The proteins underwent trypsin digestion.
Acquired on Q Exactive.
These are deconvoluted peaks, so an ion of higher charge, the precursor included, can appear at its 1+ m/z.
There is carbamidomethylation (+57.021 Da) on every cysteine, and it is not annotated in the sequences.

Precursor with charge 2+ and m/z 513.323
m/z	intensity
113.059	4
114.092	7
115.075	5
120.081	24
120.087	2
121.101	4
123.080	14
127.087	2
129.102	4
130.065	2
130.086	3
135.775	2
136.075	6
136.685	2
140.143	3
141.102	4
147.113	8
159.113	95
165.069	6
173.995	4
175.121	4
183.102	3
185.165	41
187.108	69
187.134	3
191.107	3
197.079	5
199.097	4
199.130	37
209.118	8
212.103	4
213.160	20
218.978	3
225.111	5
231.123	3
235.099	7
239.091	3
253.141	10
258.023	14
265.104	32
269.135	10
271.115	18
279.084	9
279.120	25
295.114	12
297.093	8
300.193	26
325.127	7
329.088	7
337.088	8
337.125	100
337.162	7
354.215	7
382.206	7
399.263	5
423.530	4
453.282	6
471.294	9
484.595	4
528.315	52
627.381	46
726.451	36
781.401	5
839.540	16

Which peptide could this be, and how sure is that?
* SVIVVGPNLK (99%)

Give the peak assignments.
147.113 (y1); 471.294 (y4); 528.315 (y5); 627.381 (y6); 726.451 (y7); 839.540 (y8); 187.108 (b2); 300.193 (b3); 399.263 (b4); 129.102 (y1-H2O); 130.086 (y1-NH3); 453.282 (y4-H2O); 159.113 (a2)